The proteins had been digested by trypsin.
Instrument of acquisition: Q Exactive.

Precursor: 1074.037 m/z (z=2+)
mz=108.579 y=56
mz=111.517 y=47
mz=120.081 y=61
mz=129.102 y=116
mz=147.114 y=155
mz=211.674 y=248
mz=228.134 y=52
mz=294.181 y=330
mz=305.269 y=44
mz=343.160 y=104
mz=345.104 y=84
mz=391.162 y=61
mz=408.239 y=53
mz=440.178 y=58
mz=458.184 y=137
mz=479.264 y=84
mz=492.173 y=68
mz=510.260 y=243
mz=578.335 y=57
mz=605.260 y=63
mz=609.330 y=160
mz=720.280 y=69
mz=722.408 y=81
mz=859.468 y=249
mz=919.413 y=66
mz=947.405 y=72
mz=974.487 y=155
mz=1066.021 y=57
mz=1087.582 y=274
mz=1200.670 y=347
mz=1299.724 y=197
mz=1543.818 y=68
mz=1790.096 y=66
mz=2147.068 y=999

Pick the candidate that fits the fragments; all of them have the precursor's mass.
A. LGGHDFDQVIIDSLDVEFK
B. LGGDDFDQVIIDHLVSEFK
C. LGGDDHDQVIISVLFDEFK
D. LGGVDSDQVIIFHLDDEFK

Choice B (LGGDDFDQVIIDHLVSEFK). Matching the b and y ions to the spectrum gives 3 for A, 16 for B, 5 for C and 3 for D.

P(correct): 99%
Peak identities: 120.08 F immonium; 129.10 y1-H2O; 147.11 y1; 228.13 b3; 294.18 y2; 343.16 b4; 345.10 int. GGDD; 391.16 int. FDQ; 440.18 b5-H2O; 458.18 b5; 479.26 int. IIDH; 510.26 y4; 605.26 b6; 609.33 y5; 720.28 b7; 722.41 y6; 859.47 y7; 919.41 a9; 947.41 b9; 974.49 y8; 1087.58 y9; 1200.67 y10; 1299.72 y11; 2147.07 parent